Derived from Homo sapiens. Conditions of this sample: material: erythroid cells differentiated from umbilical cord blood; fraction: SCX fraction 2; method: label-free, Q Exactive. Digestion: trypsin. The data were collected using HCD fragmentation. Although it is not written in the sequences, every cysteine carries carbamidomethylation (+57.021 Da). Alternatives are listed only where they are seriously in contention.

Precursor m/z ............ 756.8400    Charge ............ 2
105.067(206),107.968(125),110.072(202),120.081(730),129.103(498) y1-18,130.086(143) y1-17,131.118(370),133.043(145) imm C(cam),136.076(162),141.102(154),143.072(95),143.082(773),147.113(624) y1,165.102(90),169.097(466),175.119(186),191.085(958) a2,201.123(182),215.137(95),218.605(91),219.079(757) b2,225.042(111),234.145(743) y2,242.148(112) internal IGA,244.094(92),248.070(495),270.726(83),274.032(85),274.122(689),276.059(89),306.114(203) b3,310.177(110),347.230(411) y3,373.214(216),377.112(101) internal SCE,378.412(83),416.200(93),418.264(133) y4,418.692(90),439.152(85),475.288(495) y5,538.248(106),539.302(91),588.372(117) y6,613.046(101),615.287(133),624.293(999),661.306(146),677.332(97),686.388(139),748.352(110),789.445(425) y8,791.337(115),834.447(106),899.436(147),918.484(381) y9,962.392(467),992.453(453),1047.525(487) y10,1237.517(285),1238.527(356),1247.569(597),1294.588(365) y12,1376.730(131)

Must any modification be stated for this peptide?
The answer is no.

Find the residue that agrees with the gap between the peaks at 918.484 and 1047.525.
The residue mass of glutamate (E) is 129.043, which matches the gap of 129.041.

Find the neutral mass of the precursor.
It comes to 1511.665 Da, via (m/z − 1.00728) × 2.

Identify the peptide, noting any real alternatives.
SMSCEESNIGAISK [99%]

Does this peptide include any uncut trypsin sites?
Zero.

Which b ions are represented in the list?
b2 and b3.